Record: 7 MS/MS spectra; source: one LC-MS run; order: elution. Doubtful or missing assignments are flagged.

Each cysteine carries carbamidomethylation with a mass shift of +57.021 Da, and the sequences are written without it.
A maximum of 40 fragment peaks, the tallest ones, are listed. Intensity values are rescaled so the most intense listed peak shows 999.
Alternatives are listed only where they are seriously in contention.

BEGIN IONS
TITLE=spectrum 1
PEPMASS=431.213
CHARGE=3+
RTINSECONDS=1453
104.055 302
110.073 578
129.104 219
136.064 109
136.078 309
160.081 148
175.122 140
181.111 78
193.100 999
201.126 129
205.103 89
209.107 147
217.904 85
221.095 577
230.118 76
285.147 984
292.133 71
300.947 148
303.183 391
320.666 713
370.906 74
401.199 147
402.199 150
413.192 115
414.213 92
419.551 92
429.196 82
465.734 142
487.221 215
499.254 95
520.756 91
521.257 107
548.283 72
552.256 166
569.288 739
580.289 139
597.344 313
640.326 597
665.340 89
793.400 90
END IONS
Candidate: MTQHQIEM(ox)TR selected as M+1
Confidence: strong, 90%
Bonds covered: 6 of 9
Protein: 2-succinyl-5-enolpyruvyl-6-hydroxy-3-cyclohexene-1-carboxylate synthase (menD, A0A1D2LSD9)
Fragment ions:
ion	m/z
M immonium	104.055
H immonium	110.073
y1	175.122
a2	205.103
y7²⁺	465.734
y8-H2O²⁺	520.756
y8-H2O²⁺ 13C	521.257
y4	552.256
y9²⁺	580.289
y5	665.340
y6	793.400

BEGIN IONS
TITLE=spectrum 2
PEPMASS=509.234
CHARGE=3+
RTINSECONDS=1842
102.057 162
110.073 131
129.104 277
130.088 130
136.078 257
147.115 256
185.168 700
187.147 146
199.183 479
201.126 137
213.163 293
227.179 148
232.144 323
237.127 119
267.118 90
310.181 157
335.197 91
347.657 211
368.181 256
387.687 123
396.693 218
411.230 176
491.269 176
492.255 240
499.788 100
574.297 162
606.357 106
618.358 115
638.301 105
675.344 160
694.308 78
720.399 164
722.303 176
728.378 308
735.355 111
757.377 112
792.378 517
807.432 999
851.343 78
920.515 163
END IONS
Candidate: VMHEN(-nh3)GAETYTYK
Confidence: moderate, 70%
Fragment ions:
ion	m/z
E immonium	102.057
H immonium	110.073
y1-H2O	129.104
y1-NH3	130.088
Y immonium	136.078
y1	147.115
y2	310.181
b3	368.181
y3	411.230
y4	574.297
y5	675.344
a7	694.308
b7	722.303
b8	851.343

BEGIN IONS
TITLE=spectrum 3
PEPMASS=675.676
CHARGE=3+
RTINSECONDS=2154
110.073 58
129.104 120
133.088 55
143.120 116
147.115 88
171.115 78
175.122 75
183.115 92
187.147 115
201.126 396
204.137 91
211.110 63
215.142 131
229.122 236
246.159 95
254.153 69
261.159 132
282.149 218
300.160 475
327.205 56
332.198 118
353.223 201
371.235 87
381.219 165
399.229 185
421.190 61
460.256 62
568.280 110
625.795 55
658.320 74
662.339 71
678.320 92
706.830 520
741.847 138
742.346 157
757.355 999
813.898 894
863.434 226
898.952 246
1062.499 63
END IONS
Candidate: EVAVITGGN(-nh3)GGGRPDMAQAGGK
Confidence: weak, 60%
Fragment ions:
ion	m/z
y1-H2O	129.104
internal VA-CO	143.120
y1	147.115
internal VA	171.115
internal IT-CO	187.147
a2	201.126
y2	204.137
b2-H2O	211.110
internal IT	215.142
b2	229.122
y3	261.159
b3-H2O	282.149
b3	300.160
y4	332.198
a4	371.235
b4-H2O	381.219
b4	399.229
y5	460.256
y7	662.339
y15²⁺	678.320
y16²⁺	706.830
y17²⁺	757.355
y18²⁺	813.898
y19²⁺	863.434
y20²⁺	898.952

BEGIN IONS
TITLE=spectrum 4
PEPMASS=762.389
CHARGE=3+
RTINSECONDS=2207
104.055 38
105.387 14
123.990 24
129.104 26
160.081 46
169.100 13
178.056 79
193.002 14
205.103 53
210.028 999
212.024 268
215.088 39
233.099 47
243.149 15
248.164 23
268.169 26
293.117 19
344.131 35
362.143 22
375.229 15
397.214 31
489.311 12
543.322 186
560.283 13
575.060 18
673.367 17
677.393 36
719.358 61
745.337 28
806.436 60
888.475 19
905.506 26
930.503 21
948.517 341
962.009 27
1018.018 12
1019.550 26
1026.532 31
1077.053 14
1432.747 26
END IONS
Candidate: MTEFTNKPNTTNVESTGAITK selected as M+1
Confidence: very strong, 99%
Bonds covered: 11 of 20
Fragment ions:
ion	m/z
M immonium	104.055
y1-H2O	129.104
a2	205.103
b2-H2O	215.088
b2	233.099
y2	248.164
b3-H2O	344.131
b3	362.143
y5	489.311
y7	677.393
y8	806.436
y17²⁺	888.475
y9	905.506
y18²⁺	962.009
y19-NH3²⁺	1018.018
y10	1019.550
y19²⁺	1026.532
y20²⁺	1077.053
y14	1432.747

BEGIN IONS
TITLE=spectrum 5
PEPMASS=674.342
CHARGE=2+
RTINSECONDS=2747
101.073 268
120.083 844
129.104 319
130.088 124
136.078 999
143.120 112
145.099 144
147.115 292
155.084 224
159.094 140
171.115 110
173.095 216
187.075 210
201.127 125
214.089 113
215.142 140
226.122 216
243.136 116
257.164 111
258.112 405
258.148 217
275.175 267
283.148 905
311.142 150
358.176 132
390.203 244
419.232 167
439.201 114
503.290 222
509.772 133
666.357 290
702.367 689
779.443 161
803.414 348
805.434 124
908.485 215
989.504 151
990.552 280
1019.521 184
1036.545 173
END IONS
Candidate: FYQELYLDQK selected as M+1
Confidence: strong, 90%
Bonds covered: 8 of 9
Protein: LysR family transcriptional regulator (CNY62_05625, A0A1D2KJQ2)
Fragment ions:
ion	m/z
Q immonium	101.073
F immonium	120.083
y1-H2O	129.104
y1-NH3	130.088
Y immonium	136.078
y1	147.115
internal EL-CO	215.142
internal EL	243.136
y2-H2O	257.164
internal QE	258.112
y2-NH3	258.148
y2	275.175
a2	283.148
b2	311.142
y3	390.203
b3	439.201
y4	503.290
y8-H2O²⁺	509.772
y5	666.357
y6	779.443
y7	908.485
y8-NH3	1019.521
y8	1036.545

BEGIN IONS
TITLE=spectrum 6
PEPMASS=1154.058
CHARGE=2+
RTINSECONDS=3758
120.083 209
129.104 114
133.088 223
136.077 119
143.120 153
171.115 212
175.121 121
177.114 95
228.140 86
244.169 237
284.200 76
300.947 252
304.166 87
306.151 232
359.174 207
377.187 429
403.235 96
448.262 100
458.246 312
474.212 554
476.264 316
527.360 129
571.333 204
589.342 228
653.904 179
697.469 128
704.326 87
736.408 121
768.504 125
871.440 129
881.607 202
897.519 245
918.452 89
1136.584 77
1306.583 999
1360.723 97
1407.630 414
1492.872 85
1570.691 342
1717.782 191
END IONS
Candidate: SAFAVLFYTPMCGGCQLVER selected as M+1
Confidence: very strong, 99%
Bonds covered: 11 of 19
Fragment ions:
ion	m/z
F immonium	120.083
Y immonium	136.077
internal AV-CO	143.120
internal AV	171.115
y1	175.121
internal AVL	284.200
y2	304.166
b3	306.151
b4-H2O	359.174
b4	377.187
y3	403.235
a5	448.262
b5-H2O	458.246
b5	476.264
b6-H2O	571.333
b6	589.342
y12²⁺	704.326
b7	736.408
y8	918.452
y11	1306.583
y12	1407.630
y13	1570.691
y14	1717.782

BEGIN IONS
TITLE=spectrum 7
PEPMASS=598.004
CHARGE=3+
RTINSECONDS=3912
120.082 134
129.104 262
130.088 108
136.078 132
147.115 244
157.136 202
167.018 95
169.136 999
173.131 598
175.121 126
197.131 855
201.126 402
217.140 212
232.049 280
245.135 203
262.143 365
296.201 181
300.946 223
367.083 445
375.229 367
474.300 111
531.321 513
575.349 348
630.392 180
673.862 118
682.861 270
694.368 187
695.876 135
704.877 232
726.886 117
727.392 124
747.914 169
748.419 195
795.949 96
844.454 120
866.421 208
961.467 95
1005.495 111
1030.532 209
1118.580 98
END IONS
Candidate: VPVPTGSLTELVTVLDK with an aluminium ion in place of three protons (+23.958 Da) (unlocalised)
Confidence: strong, 90%
Fragment ions:
ion	m/z
y1-H2O	129.104
y1-NH3	130.088
y1	147.115
a2	169.136
b2	197.131
y2	262.143
b3	296.201
y3	375.229
y4	474.300
y5	575.349
b10	1005.495
b11	1118.580

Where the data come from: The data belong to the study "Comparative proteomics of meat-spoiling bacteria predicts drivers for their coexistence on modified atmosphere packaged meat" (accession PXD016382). Five meat-spoiling bacteria (Brochothrix thermosphacta and four lactic acid bacteria of the genera Carnobacterium and Leuconostoc) were grown in a meat simulation medium under constant aeration with air, 100% N2, 30% CO2/70% O2 or 30% CO2/70% N2. The study asks how oxygen and carbon dioxide reshape each species' proteome, using label-free quantitative proteomics of exponential-phase cells from triplicate cultures. Recorded for this sample: material: bacterial cells; medium: meat simulation medium; time: exponential growth phase. Enzyme used for proteolysis: trypsin. Note that the data were acquired on Q Exactive HF-X with HCD fragmentation.